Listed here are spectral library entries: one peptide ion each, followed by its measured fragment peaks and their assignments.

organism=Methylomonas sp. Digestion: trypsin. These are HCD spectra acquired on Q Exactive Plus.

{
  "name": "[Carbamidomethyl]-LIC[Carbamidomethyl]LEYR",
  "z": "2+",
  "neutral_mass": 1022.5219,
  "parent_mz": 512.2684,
  "ms2": [[143.118,1000,"a1"],[740.339,549,"y5"],[256.202,343,"a2"],[338.182,203,"y2"],[853.424,158,"y6"],[175.119,125,"y1"],[211.181,110],[580.309,85,"y4"],[274.121,83,"internal-IC[Carbamidomethyl]"],[403.164,74,"internal-C[Carbamidomethyl]LE"],[246.127,69,"internal-IC[Carbamidomethyl]-CO"],[158.093,46,"y1-NH3"],[321.156,45,"y2-NH3"],[467.224,44,"y3"],[723.314,44,"y5-NH3"],[183.185,38],[136.076,33,"immonium Y"],[658.424,25],[284.197,24,"b2"],[155.118,23],[488.317,22],[133.043,21,"immonium C(cam)"],[432.190,18],[110.072,17],[450.202,16,"y3-NH3"],[649.330,16],[206.093,15],[120.081,14],[722.327,14,"y5-H2O"],[865.422,13],[167.093,13],[762.415,12],[257.096,12],[239.175,12],[240.099,12],[229.101,11],[266.126,11],[147.113,11],[100.112,10],[183.113,10],[115.087,10]]
}
Assignment confidence: probable